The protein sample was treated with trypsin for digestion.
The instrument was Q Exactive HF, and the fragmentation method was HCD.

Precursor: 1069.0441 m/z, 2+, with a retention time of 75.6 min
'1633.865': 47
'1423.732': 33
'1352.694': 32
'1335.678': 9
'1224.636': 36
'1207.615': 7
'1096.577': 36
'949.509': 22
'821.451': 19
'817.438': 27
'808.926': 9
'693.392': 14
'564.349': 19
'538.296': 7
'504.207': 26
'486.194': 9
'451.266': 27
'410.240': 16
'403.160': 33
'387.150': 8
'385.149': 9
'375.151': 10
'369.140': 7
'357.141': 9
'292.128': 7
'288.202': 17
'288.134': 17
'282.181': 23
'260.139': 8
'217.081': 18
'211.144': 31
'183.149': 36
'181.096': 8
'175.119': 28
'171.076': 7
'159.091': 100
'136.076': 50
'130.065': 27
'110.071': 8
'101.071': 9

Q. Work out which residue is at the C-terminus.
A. Arginine (R)

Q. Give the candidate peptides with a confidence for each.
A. TDWTPLAQQFQQELYLR
Posterior probability: 99%

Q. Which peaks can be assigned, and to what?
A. y1 = 175.119 | y2 = 288.202 | y3 = 451.266 | y4 = 564.349 | y5 = 693.392 | y6 = 821.451 | y7 = 949.509 | y8 = 1096.577 | y9 = 1224.636 | y10 = 1352.694 | y11 = 1423.732 | y13 = 1633.865 | y13²⁺ = 817.438 | b2 = 217.081 | b3 = 403.160 | b4 = 504.207 | y9-NH3 = 1207.615 | y10-NH3 = 1335.678 | y13-NH3²⁺ = 808.926 | b3-H2O = 385.149 | b4-H2O = 486.194 | PL-CO internal = 183.149 | PL internal = 211.144 | WT-CO internal = 260.139 | PLA internal = 282.181 | WT internal = 288.134 | PLAQ internal = 410.240 | PLAQQ internal = 538.296 | immonium Q = 101.071 | immonium Y = 136.076 | immonium W = 159.091

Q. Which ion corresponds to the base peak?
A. Peak m/z 159.091 -> immonium W: the immonium ion of tryptophan.

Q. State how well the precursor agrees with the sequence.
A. The theoretical m/z is 1069.0393, which gives an error of +4.5 ppm.

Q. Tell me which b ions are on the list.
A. b2, b3 and b4.